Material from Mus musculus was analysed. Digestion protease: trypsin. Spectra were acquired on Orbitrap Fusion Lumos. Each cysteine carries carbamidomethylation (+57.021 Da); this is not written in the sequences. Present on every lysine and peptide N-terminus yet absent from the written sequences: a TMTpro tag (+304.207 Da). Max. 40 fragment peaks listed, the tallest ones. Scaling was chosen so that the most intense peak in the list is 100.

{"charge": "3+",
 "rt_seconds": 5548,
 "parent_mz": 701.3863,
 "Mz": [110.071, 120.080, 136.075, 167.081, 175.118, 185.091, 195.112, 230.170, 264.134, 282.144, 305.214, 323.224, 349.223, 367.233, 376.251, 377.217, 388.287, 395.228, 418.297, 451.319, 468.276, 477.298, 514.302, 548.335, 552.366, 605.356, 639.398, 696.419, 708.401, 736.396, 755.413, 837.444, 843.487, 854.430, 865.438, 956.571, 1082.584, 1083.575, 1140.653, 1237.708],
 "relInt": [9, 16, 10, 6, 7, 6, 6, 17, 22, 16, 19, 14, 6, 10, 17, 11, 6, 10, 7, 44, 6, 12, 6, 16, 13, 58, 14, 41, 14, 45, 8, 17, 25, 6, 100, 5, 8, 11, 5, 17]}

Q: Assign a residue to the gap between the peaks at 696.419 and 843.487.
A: The spacing comes out at 147.068. That corresponds to phenylalanine (F), residue mass 147.068.

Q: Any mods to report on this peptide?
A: No, none.

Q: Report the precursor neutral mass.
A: M = (m/z − 1.00728) × 3 = 2101.137 Da.

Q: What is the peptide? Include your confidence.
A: {"ATAGMEPPSLFGSTK": "confident, 99%"}

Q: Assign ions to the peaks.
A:
120.080 Imm-F
167.081 internal PS-H2O
185.091 internal PS
195.112 internal PP
264.134 internal PPS-H2O
282.144 internal PPS
305.214 cleaved tag
376.251 b1
395.228 internal PPSL
451.319 y1
477.298 b2
548.335 b3
552.366 y2
605.356 b4
639.398 y3
696.419 y4
708.401 a5
736.396 b5
837.444 a6
843.487 y5
865.438 b6
956.571 y6
1140.653 y8
1237.708 y9

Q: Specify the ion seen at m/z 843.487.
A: The ion observed at m/z 843.487 is y5. It represents the last 5 residues (FGSTK), charge 1+.

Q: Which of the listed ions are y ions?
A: y1, y2, y3, y4, y5, y6, y8 and y9.

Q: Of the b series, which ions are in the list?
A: b1, b2, b3, b4, b5 and b6.